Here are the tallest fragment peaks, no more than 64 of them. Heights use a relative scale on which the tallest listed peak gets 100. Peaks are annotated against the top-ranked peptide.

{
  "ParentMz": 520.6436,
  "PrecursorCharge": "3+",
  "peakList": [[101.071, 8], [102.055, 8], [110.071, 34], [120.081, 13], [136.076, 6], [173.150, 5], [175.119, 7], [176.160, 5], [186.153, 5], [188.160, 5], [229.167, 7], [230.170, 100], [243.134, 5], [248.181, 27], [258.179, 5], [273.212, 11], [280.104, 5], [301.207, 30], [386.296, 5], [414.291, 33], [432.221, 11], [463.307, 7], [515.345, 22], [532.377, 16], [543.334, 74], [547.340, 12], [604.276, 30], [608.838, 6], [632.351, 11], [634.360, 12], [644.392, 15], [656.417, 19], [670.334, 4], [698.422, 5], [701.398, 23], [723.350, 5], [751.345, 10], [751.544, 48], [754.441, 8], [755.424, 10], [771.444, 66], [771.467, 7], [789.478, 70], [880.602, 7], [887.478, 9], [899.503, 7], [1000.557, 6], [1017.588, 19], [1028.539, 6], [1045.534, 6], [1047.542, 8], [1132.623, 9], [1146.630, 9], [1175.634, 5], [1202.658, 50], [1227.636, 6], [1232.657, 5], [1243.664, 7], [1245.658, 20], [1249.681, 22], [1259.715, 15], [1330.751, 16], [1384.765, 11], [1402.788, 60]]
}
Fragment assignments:
y2+ 532.377
y4+ 789.478
y6+ 1017.588
y7+ 1146.630
y8+ 1259.715
b1+ 301.207
b2+ 414.291
b3+ 543.334
b4+ 656.417
b5+ 771.444
b6+ 899.503
b7+ 1028.539
y2-NH3++ 258.179
y3-NH3+ 644.392
y4-H2O+ 771.467
y5-NH3+ 887.478
y6-NH3+ 1000.557
a1+ 273.212
a2+ 386.296
immonium Q 101.071
immonium E 102.055
tag ion 230.170
Likeliest peptide: [+229.1629]-ALELDQERK[+229.1629]
Conf.: secure, 99%
Mods: a TMT 6/10/11-plex tag on the N-terminus and a TMT 6/10/11-plex tag on K9
Precursor error: +0.3 ppm
Matched intensity: 48%
Cleavages seen: 7 of 8
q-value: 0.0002
From protein: Radixin (RDX, P35241)
Taxon: Homo sapiens
Stretches of unproven order: R8-K9

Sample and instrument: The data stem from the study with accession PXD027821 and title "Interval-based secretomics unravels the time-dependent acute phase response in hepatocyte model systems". Sample from Homo sapiens. The study measures time-resolved protein secretion of the hepatocyte cell lines HepG2 and HepaRG after acute-phase stimulation with IL1b or IL6, using short serum-free collection windows over several days. It also tests ADAM and matrix metalloprotease inhibitors, such as TAPI-0, for their effect on cell surface shedding. Samples were multiplexed with TMT labels. Sample conditions: material: secretome (cell culture supernatant). The proteins had been digested by trypsin. Source instrument: Q Exactive.